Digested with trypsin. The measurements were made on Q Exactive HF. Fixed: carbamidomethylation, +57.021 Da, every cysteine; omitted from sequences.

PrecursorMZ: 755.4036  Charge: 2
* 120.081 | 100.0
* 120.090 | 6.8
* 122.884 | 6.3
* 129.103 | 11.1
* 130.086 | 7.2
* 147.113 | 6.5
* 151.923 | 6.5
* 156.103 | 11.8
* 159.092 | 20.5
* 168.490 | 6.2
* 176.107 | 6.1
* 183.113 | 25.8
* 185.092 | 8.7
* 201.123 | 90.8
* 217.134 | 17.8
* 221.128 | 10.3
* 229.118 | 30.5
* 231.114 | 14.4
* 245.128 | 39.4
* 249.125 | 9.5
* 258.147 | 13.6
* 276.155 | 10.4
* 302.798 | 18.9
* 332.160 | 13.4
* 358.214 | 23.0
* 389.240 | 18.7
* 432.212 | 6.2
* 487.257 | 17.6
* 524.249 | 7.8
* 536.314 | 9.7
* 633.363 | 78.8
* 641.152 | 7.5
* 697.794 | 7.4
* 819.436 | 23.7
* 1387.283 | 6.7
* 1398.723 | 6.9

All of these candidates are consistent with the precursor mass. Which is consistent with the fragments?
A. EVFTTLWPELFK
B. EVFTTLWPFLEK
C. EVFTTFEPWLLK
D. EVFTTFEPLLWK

B, peptide EVFTTLWPFLEK. Matched b and y ion counts: 5 for A, 7 for B, 2 for C and 2 for D.

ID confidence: very strong, 99%
Explained peaks:
imm. F 120.081
a2 201.123
y5 633.363
internal-PF 245.128
b2 229.118
y6 819.436
internal-PFL 358.214
imm. W 159.092
y3 389.240
internal-PF-CO 217.134
internal-PFLE 487.257
internal-FT-H2O 231.114
y2-H2O 258.147
y1-H2O 129.103
y2 276.155
internal-FT-CO 221.128
y4 536.314
internal-FT 249.125
y1-NH3 130.086
y1 147.113